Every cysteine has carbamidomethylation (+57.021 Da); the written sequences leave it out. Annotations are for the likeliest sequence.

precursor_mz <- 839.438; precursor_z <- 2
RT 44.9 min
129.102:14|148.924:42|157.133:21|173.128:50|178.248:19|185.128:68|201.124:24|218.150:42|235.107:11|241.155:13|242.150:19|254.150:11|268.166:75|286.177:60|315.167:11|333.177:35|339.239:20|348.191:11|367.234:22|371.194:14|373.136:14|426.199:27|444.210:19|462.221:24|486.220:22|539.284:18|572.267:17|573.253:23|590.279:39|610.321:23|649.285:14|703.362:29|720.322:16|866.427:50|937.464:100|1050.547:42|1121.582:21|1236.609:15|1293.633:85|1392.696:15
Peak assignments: 218.15 y2 +AK, 333.18 y3 +N(+0.98), 462.22 y4 +E, 590.28 y5 +Q, 703.36 y6 +I, 866.43 y7 +Y, 937.46 y8 +A, 1050.55 y9 +I, 1121.58 y10 +A, 1236.61 y11 +D, 1293.63 y12 +G, 1392.70 y13 +V, 185.13 b2 +IA, 286.18 b3 +T, 129.10 y1-18, 201.12 y2-17, 315.17 y3-18, 444.21 y4-18, 572.27 y5-18, 573.25 y5-17, 268.17 b3-18, 367.23 b4-18, 539.28 b6-18, 610.32 b7-18, 157.13 a2, 235.11 internal-AY, 242.15 internal-IQ, 348.19 internal-IAY, 371.19 internal-IQE, 373.14 internal-QEN(+0.98), 486.22 internal-IQEN(+0.98)
Proposed peptides: {"IATVGDAIAYIQEN(+0.98)AK": "99%"}
Modifications: deamidation on N14
Chemical formula: C74H120N18O26
Matched intensity: 82%
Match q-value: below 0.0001
Taxon: Prevotella intermedia
Order not shown by the fragments: I1-A2, A15-K16

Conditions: Organism(s): Prevotella intermedia ATCC 25611 = DSM 20706. Sample details: strain: ATCC 25611. The digest was prepared with trypsin. The instrument was Orbitrap Fusion Lumos.